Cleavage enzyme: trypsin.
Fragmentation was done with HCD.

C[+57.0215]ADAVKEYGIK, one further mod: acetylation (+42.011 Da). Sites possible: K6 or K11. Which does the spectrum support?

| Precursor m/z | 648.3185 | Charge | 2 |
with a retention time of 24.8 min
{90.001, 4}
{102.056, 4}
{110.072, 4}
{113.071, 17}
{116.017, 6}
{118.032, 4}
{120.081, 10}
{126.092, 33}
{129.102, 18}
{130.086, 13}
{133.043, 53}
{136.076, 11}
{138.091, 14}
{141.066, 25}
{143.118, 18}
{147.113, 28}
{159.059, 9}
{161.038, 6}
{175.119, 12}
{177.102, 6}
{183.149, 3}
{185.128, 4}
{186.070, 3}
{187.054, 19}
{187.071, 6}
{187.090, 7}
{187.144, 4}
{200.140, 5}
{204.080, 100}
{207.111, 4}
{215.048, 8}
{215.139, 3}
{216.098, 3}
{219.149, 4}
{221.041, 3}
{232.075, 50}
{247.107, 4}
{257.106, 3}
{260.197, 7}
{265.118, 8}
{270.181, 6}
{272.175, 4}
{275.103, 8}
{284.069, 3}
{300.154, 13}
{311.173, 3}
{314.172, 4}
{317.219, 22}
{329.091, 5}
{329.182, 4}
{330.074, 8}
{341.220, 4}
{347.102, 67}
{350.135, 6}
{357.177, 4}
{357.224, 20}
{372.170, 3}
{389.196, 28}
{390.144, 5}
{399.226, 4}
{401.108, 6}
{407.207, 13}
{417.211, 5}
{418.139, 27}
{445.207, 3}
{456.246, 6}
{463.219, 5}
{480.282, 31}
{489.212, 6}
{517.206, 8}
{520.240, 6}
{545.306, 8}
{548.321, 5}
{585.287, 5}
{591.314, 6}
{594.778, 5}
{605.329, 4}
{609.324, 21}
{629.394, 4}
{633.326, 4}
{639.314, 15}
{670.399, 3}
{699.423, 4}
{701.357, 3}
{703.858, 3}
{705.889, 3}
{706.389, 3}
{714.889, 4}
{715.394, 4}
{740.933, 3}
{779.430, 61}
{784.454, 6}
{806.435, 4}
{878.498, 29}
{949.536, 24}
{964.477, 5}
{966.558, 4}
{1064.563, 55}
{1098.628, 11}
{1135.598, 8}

So it is K6: C[+57.0215]ADAVK[+42.0106]EYGIK. The ions y(1)+ at 147.113, y(3)+ at 317.219 and y(4)+ at 480.282 fit K6 and not K11.

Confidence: 90%
Explained peaks: Imm-E 102.056, Imm-K(ac)-NH3 126.092, y(1)-H2O+ 129.102, y(1)-NH3+ 130.086, a(1)+ 133.043, Imm-Y 136.076, Imm-K(ac) 143.118, y(1)+ 147.113, AD internal 187.071, a(2)+ 204.080, b(2)+ 232.075, y(2)+ 260.197, VK[+42.0106] internal 270.181, K[+42.0106]E internal 300.154, y(3)+ 317.219, b(3)-H2O+ 329.091, AVK[+42.0106] internal 341.220, b(3)+ 347.102, EYG internal 350.135, ADAV internal 357.177, a(4)+ 390.144, VK[+42.0106]E internal 399.226, b(4)+ 418.139, K[+42.0106]EY-H2O internal 445.207, DAVK[+42.0106] internal 456.246, K[+42.0106]EY internal 463.219, y(4)+ 480.282, a(5)+ 489.212, b(5)+ 517.206, K[+42.0106]EYG internal 520.240, y(5)-H2O+ 591.314, y(5)+ 609.324, precursor-H2O++ 639.314, y(6)+ 779.430, y(7)+ 878.498, y(8)+ 949.536, y(9)+ 1064.563, y(10)+ 1135.598